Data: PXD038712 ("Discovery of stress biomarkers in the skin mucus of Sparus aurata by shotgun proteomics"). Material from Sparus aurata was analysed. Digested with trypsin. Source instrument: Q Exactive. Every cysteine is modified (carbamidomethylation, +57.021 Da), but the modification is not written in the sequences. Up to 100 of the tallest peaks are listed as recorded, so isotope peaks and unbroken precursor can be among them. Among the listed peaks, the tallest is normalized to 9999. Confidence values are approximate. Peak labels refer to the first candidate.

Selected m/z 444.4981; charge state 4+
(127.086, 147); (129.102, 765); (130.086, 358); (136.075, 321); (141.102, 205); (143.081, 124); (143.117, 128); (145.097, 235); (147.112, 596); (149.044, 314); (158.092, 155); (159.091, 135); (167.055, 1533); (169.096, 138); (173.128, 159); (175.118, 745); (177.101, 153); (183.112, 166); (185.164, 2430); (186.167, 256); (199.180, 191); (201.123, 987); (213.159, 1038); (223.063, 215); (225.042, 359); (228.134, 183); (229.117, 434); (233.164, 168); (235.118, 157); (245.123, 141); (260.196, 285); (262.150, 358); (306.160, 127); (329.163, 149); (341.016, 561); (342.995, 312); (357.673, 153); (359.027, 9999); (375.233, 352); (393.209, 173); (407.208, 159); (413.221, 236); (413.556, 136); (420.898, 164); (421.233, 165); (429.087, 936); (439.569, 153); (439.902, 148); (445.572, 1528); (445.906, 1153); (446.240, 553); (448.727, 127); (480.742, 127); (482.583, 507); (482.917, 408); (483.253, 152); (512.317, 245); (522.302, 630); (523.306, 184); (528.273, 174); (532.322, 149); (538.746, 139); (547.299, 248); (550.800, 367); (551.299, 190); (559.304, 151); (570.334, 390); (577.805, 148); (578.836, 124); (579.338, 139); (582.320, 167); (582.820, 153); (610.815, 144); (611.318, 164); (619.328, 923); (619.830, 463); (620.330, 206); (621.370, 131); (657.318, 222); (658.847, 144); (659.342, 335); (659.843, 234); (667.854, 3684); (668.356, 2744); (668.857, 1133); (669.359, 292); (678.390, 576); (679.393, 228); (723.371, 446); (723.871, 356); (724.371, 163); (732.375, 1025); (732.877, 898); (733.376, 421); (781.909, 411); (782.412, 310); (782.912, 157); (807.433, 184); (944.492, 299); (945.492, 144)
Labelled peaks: 175.118 y1 +R, 262.150 y2 +S, 375.233 y3 +I, 522.302 y4 +F, 621.370 y5 +V, 678.390 y6 +G, 807.433 y7 +E, 944.492 y8 +H, 550.800 y9++ +R, 619.328 y10++ +H, 413.221 y10+++, 667.854 y11++ +P, 732.375 y12++ +E, 781.909 y13++ +V, 559.304 y14+++ +L, 213.159 b2 +VL, 577.805 b10++, 158.092 y1-NH3, 245.123 y2-NH3, 610.815 y10-NH3++, 658.847 y11-H2O++, 659.342 y11-NH3++, 723.371 y12-H2O++, 185.164 a2, 528.273 int(PHRH), 657.318 int(PHRHE), 186.167 a2 isotope, 413.556 y10+++ isotope, 523.306 y4 isotope, 551.299 y9++ isotope, 611.318 y10-NH3++ isotope, 619.830 y10++ isotope, 620.330 y10++ 2nd isotope, 659.843 y11-NH3++ isotope, 668.356 y11++ isotope, 668.857 y11++ 2nd isotope, 669.359 y11++ 3rd isotope, 679.393 y6 isotope, 723.871 y12-H2O++ isotope, 724.371 y12-H2O++ 2nd isotope, 732.877 y12++ isotope, 733.376 y12++ 2nd isotope, 782.412 y13++ isotope, 782.912 y13++ 2nd isotope, 945.492 y8 isotope
Candidates:
#1 VLVEPHRHEGVFISR 0.99
Theoretical neutral mass: 1773.9638 Da
Cleavages seen: 14 of 14
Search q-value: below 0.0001
Protein: rRNA 2'-O-methyltransferase fibrillarin (FBL, A0A671TUD9)
Position in protein: 82-96
Protein's organism: Sparus aurata
Observed mass: 1773.963 Da